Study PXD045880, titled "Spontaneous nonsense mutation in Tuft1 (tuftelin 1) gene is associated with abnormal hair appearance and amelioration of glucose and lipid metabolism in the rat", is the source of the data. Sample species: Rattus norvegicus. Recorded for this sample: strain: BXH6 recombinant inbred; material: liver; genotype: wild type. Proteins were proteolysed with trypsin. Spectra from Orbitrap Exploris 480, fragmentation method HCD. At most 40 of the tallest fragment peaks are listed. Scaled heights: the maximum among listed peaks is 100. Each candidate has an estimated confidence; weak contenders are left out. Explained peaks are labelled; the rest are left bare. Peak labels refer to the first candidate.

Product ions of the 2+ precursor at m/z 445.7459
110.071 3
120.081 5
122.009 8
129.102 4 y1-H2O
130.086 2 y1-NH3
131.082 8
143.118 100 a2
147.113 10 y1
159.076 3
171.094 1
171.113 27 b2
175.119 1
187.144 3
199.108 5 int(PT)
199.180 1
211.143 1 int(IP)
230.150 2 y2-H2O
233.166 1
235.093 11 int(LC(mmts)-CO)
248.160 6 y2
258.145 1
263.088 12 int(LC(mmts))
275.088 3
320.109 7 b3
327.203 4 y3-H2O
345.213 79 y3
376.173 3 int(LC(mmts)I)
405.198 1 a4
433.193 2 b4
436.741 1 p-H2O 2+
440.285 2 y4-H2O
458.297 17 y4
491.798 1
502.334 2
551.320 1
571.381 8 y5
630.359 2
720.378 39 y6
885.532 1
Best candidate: GLC(mmts)IIPTK
Confidence: 0.99
PTMs: methylthio (MMTS) blocking on C3; Chemical formula: C39H71N9O10S2; Monoisotopic mass: 889.4765 Da; Mass error: +0.8 ppm; Explained intensity: 88%; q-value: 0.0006; Source protein: Xanthine dehydrogenase/oxidase (Xdh, P22985); Taxon: Rattus norvegicus; Measured neutral mass: 889.477 Da; Order not shown by the fragments: G1-L2